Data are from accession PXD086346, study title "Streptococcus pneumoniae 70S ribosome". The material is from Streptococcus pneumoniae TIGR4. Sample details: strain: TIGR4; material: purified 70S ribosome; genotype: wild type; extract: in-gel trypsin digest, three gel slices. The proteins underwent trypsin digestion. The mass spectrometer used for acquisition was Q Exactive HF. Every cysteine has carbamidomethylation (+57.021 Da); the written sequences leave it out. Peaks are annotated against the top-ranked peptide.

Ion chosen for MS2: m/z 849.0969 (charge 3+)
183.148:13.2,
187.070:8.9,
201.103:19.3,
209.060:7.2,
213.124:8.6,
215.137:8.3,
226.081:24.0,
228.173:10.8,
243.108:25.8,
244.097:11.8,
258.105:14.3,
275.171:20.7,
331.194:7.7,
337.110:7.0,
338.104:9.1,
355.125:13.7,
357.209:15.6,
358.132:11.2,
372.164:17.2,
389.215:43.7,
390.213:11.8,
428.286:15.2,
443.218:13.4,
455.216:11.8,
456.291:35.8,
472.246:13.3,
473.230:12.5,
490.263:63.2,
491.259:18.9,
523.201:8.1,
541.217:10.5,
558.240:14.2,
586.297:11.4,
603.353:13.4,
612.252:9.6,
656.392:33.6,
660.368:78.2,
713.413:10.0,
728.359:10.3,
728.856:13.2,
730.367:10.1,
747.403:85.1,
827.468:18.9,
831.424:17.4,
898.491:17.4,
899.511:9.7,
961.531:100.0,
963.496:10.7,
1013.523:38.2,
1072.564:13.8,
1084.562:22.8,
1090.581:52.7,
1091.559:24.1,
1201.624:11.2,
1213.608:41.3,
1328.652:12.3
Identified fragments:
275.171  y3 +GAK
389.215  y4 +N
490.263  y5 +T
603.353  y6 +L
660.368  y7 +G
747.403  y8 +S
961.531  y10 +IT
1090.581  y11 +E
228.173  b2 +KV
357.209  b3 +E
656.392  b6 +VSL
713.413  b7 +G
827.468  b8 +N
898.491  b9 +A
1013.523  b10 +D
1084.562  b11 +A
1213.608  b12 +E
728.359  b14 2+ +NQ
472.246  y5-H2O
473.230  y5-NH3
730.367  y8-NH3
831.424  y9-NH3
1072.564  y11-H2O
1201.624  y12-NH3
187.070  int AD
215.137  int IT
243.108  int NQ
728.856  b14 2+ iso1
Top candidate: KVEVSLGNADAENQEITSGLTNGAK - secure, 99%
PTMs: none; Share of listed intensity explained: 68%; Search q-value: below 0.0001; Protein's organism: Streptococcus pneumoniae; Order not shown by the fragments: K1-V2, V4-L6, N13-Q14, I16-T17, G23-K25